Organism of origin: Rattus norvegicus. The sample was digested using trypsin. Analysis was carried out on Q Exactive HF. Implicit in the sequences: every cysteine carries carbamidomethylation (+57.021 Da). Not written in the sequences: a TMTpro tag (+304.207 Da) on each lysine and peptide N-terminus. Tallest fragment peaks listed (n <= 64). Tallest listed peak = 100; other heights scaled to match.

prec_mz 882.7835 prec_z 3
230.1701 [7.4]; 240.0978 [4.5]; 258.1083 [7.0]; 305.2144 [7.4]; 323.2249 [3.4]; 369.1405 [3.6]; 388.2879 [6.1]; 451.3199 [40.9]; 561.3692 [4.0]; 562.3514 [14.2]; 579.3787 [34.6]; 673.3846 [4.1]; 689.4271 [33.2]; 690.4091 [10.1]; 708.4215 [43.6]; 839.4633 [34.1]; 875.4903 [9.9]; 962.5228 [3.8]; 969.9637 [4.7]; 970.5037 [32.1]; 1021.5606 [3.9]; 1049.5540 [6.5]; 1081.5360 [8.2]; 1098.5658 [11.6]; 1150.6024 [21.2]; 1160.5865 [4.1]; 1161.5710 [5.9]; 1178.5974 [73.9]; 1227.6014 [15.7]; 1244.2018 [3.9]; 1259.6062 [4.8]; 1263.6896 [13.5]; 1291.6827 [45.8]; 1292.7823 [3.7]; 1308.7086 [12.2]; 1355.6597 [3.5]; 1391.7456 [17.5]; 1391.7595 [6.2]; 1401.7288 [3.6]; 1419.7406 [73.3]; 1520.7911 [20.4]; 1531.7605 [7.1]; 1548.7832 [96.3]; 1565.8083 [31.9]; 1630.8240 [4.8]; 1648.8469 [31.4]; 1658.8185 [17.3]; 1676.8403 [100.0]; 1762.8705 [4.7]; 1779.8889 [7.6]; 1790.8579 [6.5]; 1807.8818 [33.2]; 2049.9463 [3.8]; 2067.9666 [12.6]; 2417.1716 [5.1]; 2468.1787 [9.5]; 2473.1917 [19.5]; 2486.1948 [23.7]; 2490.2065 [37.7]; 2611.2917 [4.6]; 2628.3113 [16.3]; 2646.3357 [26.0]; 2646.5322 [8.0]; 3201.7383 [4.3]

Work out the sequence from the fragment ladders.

The precursor m/z of 882.7835 at charge 3+ translates to a neutral mass of 2645.329 Da.

From a start of water plus a proton (19.018), the y ions read from the C-terminal end:
y1 451.3199: +432.3021 = K(+304.21)
y2 579.3787: +128.0588 = Q
y3 708.4215: +129.0428 = E
y4 839.4633: +131.0418 = M
y5 970.5037: +131.0404 = M
y6 1098.5658: +128.0621 = Q
y7 1227.6014: +129.0356 = E
y8 1355.6597: +128.0583 = Q
Last y -> MH+ (whole peptide): 1290.68 = a stretch that the mass alone does not identify

Starting from a proton (1.007), the b series reads from the N-terminus:
b ion 689.4271: +688.4198 = a stretch that the mass alone does not identify
b ion 875.4903: +186.0632 = perhaps W, or A + D, or E + G (order unknown)
b ion 962.5228: +87.0325 = S
b ion 1049.5540: +87.0312 = S
b ion 1178.5974: +129.0434 = E
b ion 1291.6827: +113.0853 = L/I
b ion 1419.7406: +128.0579 = Q
b ion 1548.7832: +129.0426 = E
b ion 1676.8403: +128.0571 = Q
b ion 1807.8818: +131.0415 = M
b ion 2067.9666: +260.0848 = perhaps E + M (order unknown)
Gap from the last b ion to MH+ - H2O: 560.36 = perhaps K(+304.21) + Q (order unknown)

These steps get as far as [gap 688.4198][gap 186.0632]SSELQEQMMEQK, leaving the gaps open. Leu and Ile weigh the same, so both are written L.

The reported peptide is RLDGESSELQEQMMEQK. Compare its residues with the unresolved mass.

- [TMTpro]-RLD: calculated 688.419, observed 688.4198
- GE: calculated 186.064, observed 186.0632
Total: 2645.329 Da calculated, 2645.329 Da from the precursor.

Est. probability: 0.99
Marked peaks: 1676.8403: b12; 1548.7832: b11; 1178.5974: b8; 1419.7406: b10; 1291.6827: b9; 708.4215: y3; 451.3199: y1; 579.3787: y2; 839.4633: y4; 689.4271: b3; 1807.8818: b13; 970.5037: y5; 1648.8469: a12; 2646.3357: parent; 1150.6024: a8; 1520.7911: a11; 1391.7456: a10; 1658.8185: b12-H2O; 1227.6014: y7; 562.3514: y2-NH3; 1263.6896: a9; 2067.9666: b15; 1098.5658: y6; 690.4091: y3-H2O; 875.4903: b5; 1081.5360: y6-NH3; 1779.8889: a13; 305.2144: tag ion; 1531.7605: b11-NH3; 258.1083: int QE; 1790.8579: b13-NH3; 1049.5540: b7; 1161.5710: b8-NH3; 969.9637: b14²⁺; 240.0978: int QE-H2O; 1160.5865: b8-H2O; 561.3692: y2-H2O; 1021.5606: a7; 2049.9463: b15-H2O; 962.5228: b6; 1401.7288: b10-H2O; 1355.6597: y8